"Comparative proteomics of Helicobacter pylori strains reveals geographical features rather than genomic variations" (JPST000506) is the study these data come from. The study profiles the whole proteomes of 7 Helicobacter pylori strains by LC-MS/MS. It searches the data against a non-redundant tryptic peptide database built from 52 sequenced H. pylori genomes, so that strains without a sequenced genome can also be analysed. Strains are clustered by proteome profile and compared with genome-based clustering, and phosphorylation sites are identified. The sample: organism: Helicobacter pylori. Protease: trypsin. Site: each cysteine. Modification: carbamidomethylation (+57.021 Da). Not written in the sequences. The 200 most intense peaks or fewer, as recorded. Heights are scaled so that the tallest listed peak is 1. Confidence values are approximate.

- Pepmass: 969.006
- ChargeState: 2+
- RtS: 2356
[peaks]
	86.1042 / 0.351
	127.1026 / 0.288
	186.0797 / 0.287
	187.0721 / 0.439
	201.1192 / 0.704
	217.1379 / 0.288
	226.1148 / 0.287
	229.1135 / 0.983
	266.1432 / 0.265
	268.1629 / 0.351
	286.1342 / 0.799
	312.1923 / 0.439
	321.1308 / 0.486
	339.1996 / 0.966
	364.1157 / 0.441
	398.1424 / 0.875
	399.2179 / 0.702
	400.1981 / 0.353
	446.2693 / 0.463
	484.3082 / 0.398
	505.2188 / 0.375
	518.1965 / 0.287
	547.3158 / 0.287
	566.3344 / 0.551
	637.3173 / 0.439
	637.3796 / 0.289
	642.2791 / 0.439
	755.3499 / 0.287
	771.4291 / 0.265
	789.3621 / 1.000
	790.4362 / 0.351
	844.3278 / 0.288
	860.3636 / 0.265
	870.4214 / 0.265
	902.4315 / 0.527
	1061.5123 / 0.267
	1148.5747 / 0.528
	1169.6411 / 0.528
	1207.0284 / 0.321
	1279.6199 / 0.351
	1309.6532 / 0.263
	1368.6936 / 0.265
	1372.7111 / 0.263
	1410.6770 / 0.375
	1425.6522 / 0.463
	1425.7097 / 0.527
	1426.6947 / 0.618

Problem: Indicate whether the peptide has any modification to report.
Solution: No.

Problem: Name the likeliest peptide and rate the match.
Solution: DLLGIGGYFVLFHNEDK
Assignment confidence: 90%

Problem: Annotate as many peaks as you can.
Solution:
  201.1192 a2
  229.1135 b2
  399.2179 b4
  505.2188 y4
  642.2791 y5
  771.4291 b8-H2O
  789.3621 y6
  902.4315 y7
  1148.5747 y9
  1368.6936 y11
  1425.6522 y12

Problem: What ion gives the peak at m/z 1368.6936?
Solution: m/z 1368.6936, ion y11, the last 11 residues (GYFVLFHNEDK), charge 1+.

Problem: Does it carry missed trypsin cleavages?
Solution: Zero missed sites.

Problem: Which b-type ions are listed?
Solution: b2 and b4.

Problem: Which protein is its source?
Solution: Uncharacterized protein (EC574_04190, A0A438ZJB2, Helicobacter pylori), residues 205 to 221 (not unique: other genes encoding it, 30).